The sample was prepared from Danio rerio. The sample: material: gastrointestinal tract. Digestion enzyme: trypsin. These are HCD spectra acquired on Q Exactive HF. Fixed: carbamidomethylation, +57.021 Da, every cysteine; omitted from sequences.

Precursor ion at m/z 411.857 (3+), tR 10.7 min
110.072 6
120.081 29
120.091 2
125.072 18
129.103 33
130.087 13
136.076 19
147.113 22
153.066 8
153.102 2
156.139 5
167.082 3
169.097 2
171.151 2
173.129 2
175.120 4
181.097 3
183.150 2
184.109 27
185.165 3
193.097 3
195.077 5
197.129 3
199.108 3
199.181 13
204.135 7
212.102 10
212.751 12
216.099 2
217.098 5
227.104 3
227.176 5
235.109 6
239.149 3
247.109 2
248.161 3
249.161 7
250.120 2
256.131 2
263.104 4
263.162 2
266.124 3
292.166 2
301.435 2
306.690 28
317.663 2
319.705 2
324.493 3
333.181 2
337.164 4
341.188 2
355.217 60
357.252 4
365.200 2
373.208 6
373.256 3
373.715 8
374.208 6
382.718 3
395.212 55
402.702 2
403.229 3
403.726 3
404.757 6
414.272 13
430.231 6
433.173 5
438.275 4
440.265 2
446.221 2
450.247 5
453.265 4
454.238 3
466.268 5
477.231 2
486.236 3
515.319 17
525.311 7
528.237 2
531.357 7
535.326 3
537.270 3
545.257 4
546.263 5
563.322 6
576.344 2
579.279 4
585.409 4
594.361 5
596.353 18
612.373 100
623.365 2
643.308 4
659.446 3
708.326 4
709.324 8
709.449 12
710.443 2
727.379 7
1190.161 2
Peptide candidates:
1. FDPM[Oxidation]TGEVHGK 0.90
Formula: C53H80N14O18S
Backbone bonds with an ion: 5 of 10
Peaks accounted for: 147.11 -> y_1, 204.14 -> y_2, 440.27 -> y_4, 727.38 -> y_7, 486.24 -> y_9^2, 324.49 -> y_9^3, 263.10 -> b_2, 129.10 -> y_1-H2O, 130.09 -> y_1-NH3, 454.24 -> y_9-CH4SO^2, 477.23 -> y_9-H2O^2, 235.11 -> a_2, 110.07 -> imm. H, 120.08 -> imm. F